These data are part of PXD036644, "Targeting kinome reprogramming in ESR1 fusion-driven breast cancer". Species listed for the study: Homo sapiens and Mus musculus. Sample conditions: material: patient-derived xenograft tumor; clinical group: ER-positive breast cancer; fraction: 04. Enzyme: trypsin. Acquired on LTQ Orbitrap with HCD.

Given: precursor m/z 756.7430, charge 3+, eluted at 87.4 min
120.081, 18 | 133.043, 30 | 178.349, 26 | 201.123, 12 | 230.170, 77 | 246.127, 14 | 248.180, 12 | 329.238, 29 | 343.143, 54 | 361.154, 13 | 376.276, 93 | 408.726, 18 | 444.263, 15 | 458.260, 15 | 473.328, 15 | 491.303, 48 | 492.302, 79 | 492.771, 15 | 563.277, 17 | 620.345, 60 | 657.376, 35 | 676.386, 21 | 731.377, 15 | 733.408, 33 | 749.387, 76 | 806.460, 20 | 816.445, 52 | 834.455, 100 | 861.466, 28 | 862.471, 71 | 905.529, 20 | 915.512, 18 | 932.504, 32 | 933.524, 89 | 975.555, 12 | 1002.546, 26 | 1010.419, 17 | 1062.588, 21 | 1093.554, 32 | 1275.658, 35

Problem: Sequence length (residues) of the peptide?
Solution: 16 residues in total.

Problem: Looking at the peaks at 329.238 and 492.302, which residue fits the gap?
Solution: The peaks are 163.064 apart, matching tyrosine (Y) with residue mass 163.063.

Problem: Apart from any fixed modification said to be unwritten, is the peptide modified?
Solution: Yes, it is modified: a TMT 6/10/11-plex tag on the N-terminus, carbamidomethylation on C8 and a TMT 6/10/11-plex tag on K16.

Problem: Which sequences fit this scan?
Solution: [+229.1629]-VYPSGTVC[+57.0215]LSILEEDK[+229.1629] - firm

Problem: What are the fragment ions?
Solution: y(1) 376.276, y(2) 491.303, y(3) 620.345, y(4) 749.387, y(5) 862.471, y(6) 975.555, y(7) 1062.588, b(1) 329.238, b(2) 492.302, b(4) 676.386, b(5) 733.408, b(6) 834.455, b(7) 933.524, b(8) 1093.554, y(4)-H2O 731.377, b(6)-H2O 816.445, b(7)-H2O 915.512, b(10)-H2O 1275.658, a(6) 806.460, a(7) 905.529, TV internal 201.123, TVC[+57.0215]-H2O internal 343.143, TVC[+57.0215] internal 361.154, Imm-C(cam) 133.043, whole tag 230.170

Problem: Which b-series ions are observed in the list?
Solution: b1, b2, b4, b5, b6, b7 and b8.

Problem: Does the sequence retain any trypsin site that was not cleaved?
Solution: Count: 0.

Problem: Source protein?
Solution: SUMO-conjugating enzyme UBC9 (UBE2I, P63279, Homo sapiens), residues 86 to 101 (other genes whose proteins hold it: 1).